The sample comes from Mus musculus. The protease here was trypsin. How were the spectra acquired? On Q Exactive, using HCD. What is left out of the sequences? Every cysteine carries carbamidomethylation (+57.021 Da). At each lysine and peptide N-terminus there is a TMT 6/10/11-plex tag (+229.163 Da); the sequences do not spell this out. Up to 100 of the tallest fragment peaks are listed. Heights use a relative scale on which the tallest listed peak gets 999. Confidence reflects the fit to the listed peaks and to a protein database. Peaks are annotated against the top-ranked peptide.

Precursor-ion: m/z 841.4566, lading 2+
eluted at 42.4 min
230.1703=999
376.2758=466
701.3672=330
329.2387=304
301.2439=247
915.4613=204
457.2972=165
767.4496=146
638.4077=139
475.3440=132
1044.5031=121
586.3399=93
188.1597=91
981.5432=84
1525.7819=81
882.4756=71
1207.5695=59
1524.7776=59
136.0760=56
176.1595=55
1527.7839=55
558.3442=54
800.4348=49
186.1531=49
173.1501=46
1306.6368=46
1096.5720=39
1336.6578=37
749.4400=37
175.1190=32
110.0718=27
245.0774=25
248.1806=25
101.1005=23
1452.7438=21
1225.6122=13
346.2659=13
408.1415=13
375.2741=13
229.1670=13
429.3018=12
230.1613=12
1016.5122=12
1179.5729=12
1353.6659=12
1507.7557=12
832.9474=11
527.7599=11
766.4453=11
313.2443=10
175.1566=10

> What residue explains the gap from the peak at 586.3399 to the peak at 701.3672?
Peak-to-peak difference 115.0273; matches aspartate (D), residue mass 115.0269.

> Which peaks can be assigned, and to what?
230.17 [tag ion], 376.28 [y1+], 701.37 [b4+], 329.24 [b1+], 301.24 [a1+], 915.46 [b6+], 457.30 [b2+], 767.45 [y4+], 638.41 [y3+], 475.34 [y2+], 1044.50 [b7+], 586.34 [b3+], 981.54 [y6+], 882.48 [y5+], 1207.57 [b8+], 136.08 [imm Y], 558.34 [a3+], 800.43 [b5+], 1306.64 [b9+], 1096.57 [y7+], 1336.66 [y9-NH3+], 749.44 [y4-H2O+], 245.08 [internal-ED], 1225.61 [y8+], 408.14 [internal-DEY], 429.30 [a2+], 1016.51 [a7+], 1179.57 [a8+], 1353.67 [y9+], 832.95 [p-NH3++]

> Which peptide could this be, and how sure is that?
VQEDVDEYVK (0.99)

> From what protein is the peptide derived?
Reticulocalbin-2 (Rcn2, Q8BP92), residues 50 to 59.